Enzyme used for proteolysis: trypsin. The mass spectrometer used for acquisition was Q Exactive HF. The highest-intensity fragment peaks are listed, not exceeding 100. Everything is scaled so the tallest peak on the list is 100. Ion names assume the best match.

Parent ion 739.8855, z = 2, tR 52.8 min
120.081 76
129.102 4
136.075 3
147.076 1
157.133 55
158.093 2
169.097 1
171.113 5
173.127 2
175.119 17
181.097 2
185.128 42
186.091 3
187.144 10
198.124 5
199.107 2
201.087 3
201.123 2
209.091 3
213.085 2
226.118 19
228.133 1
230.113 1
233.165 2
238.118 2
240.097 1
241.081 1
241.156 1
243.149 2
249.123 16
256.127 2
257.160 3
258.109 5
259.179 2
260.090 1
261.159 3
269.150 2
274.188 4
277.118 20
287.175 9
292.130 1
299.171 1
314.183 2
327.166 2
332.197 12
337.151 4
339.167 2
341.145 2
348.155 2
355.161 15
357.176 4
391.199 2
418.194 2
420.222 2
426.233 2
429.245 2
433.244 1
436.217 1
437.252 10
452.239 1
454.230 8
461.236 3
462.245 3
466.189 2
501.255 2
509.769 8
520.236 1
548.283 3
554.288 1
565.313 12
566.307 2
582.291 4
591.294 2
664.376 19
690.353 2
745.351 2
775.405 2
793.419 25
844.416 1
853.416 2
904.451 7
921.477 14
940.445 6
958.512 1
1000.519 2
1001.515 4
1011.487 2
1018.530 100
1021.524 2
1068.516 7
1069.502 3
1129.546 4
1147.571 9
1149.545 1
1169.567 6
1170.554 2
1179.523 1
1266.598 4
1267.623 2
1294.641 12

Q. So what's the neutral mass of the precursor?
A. It comes to 1477.756 Da, via (m/z − 1.00728) × 2.

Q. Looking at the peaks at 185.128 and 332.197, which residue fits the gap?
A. The spacing comes out at 147.069. That corresponds to phenylalanine (F), residue mass 147.068.

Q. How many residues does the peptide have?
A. The peptide has 12 residues.

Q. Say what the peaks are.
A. 120.081 Imm-F, 136.075 Imm-Y, 157.133 a2, 158.093 y1-NH3, 175.119 y1, 185.128 b2, 198.124 internal-PQ-CO, 226.118 internal-PQ, 228.133 internal-VQ, 230.113 internal-QE-CO, 233.165 internal-IF-CO, 240.097 internal-QE-H2O, 249.123 internal-FE-CO, 257.160 y2-NH3, 258.109 internal-QE, 261.159 internal-IF, 274.188 y2, 277.118 internal-FE, 292.130 internal-QY, 314.183 b3-H2O, 332.197 b3, 337.151 internal-EPQ-H2O, 339.167 internal-QEV-H2O, 355.161 internal-EPQ, 357.176 internal-QEV, 391.199 internal-VQY, 420.222 y3-NH3, 433.244 a4, 437.252 y3, 452.239 y7-H2O++, 454.230 internal-PQEV, 461.236 b4, 501.255 y8-NH3++, 509.769 y8++, 520.236 internal-EVQY, 548.283 y4-NH3, 565.313 y4, 582.291 internal-PQEVQ, 664.376 y5, 745.351 internal-PQEVQY, 775.405 y6-H2O, 793.419 y6, 904.451 y7-NH3, 921.477 y7, 1000.519 y8-H2O, 1018.530 y8, 1147.571 y9, 1294.641 y10

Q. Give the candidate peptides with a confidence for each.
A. AIFEPQEVQYVR - 99%

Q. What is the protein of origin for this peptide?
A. Galactose oxidase (ALT_3262, A0AAN4PGI6, Aspergillus lentulus), residues 164 to 175; it is shared, with other genes numbering 2.

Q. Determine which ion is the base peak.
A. m/z 1018.530 is identified as y8, representing the last 8 residues (PQEVQYVR), charge 1+.

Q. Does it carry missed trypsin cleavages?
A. Zero missed sites.

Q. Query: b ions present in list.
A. b2, b3 and b4.